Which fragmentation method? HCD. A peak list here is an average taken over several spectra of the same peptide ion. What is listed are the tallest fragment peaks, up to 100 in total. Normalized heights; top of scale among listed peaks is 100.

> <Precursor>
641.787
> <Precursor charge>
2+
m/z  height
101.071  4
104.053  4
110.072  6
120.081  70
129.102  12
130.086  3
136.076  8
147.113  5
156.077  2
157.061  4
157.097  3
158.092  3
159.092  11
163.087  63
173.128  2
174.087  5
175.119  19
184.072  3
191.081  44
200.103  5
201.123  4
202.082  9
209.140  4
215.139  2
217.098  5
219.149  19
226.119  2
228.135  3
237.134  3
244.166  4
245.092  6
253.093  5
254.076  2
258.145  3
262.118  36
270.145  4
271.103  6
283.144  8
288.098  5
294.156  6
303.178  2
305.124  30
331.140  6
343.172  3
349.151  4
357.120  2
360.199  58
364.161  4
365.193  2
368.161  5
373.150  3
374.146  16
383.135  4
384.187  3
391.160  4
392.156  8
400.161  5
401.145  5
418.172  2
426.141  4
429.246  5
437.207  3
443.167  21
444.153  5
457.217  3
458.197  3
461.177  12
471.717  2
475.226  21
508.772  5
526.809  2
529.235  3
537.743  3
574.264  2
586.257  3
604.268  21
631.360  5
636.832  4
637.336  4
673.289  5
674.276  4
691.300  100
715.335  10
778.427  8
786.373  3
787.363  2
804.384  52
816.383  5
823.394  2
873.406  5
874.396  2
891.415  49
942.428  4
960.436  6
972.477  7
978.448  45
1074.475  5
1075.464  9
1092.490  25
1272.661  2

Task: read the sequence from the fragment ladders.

Taking the precursor at m/z 641.787 with its charge of 2+, we get a neutral mass of 1281.559 Da.

y-ion series, C-terminus onward, starting at 19.018 (water plus a proton):
y1 175.119: +156.101 = R
y2 303.178: +128.059 = Q
y3 360.199: +57.021 = G
y4 475.226: +115.027 = D
y5 604.268: +129.042 = E
y6 691.300: +87.032 = S
y7 804.384: +113.084 = L/I
y8 891.415: +87.031 = S
y9 978.448: +87.033 = S
y10 1092.490: +114.042 = N
Last y ion to MH+: 190.08 = F with the terminal +43.01

We read the b series from the N-terminus, starting from a proton (1.007):
b1 191.081: +190.074 = F with the terminal +43.01
b2 305.124: +114.043 = N
b3 392.156: +87.032 = S

Matched peptide: (+43.01)-FNSSLSEDGQR. Calculated mass: 1281.559 Da. Caveat: nothing in these steps tells L from I.

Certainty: 99%
Identified fragments: imm Q = 101.071, imm F = 120.081, y1-NH3 = 158.092, a1 = 163.087, internal SL-CO = 173.128, internal NS-CO = 174.087, y1 = 175.119, internal NS-H2O = 184.072, b1 = 191.081, internal SL = 201.123, internal NS = 202.082, b2-NH3 = 288.098, y2 = 303.178, b2 = 305.124, y3-NH3 = 343.172, y3 = 360.199, a3 = 364.161, b3-H2O = 374.146, b3 = 392.156, y8-H2O^2+ = 437.207, y4-H2O = 457.217, y4-NH3 = 458.197, b4-H2O = 461.177, y4 = 475.226, y10-H2O^2+ = 537.743, b5-H2O = 574.264, y5-H2O = 586.257, y5 = 604.268, y6-H2O = 673.289, y6-NH3 = 674.276, y6 = 691.300, y7-H2O = 786.373, y7-NH3 = 787.363, y7 = 804.384, y8-H2O = 873.406, y8-NH3 = 874.396, y8 = 891.415, y9-H2O = 960.436, y9 = 978.448, y10-H2O = 1074.475, y10-NH3 = 1075.464, y10 = 1092.490